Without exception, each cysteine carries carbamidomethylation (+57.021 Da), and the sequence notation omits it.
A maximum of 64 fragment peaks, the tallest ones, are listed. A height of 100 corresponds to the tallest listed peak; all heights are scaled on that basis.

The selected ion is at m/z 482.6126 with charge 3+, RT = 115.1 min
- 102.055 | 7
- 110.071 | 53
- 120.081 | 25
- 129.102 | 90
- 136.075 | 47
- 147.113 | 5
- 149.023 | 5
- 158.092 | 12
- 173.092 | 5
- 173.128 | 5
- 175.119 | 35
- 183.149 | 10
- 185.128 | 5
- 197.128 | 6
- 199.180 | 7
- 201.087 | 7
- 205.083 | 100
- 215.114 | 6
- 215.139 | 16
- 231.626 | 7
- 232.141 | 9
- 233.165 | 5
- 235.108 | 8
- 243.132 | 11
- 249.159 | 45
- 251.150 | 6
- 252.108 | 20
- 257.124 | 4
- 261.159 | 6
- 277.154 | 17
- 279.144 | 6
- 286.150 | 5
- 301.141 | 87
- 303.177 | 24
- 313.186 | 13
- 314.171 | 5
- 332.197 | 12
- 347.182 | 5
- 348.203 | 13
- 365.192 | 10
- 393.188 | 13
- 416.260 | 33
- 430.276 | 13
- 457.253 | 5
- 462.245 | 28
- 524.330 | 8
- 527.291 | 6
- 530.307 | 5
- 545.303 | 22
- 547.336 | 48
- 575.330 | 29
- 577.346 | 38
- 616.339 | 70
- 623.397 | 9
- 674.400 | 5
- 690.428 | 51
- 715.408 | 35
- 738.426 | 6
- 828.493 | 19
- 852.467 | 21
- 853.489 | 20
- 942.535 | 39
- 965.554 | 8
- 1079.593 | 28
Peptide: GVPIHNIVAELAGR (99%)
Calculated monoisotopic mass: 1444.8150 Da | Intensity explained: 44% | Bonds covered: 10 of 13
Fragment ions: 102.055 -> Imm-E, 110.071 -> Imm-H, 129.102 -> a2, 158.092 -> y1-NH3, 175.119 -> y1, 215.114 -> y2-NH3, 232.141 -> y2, 286.150 -> y3-NH3, 303.177 -> y3, 314.171 -> AEL internal, 348.203 -> PIH internal, 365.192 -> IHN internal, 416.260 -> y4, 462.245 -> PIHN internal, 527.291 -> y5-H2O, 545.303 -> y5, 575.330 -> PIHNI internal, 616.339 -> y6, 674.400 -> PIHNIV internal, 715.408 -> y7, 828.493 -> y8, 942.535 -> y9, 1079.593 -> y10

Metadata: Sample: Schistosoma mansoni. The sample: material: male posterior third (back end); time: adult, 45 days after mouse infection; sex: male. Proteolysis: trypsin.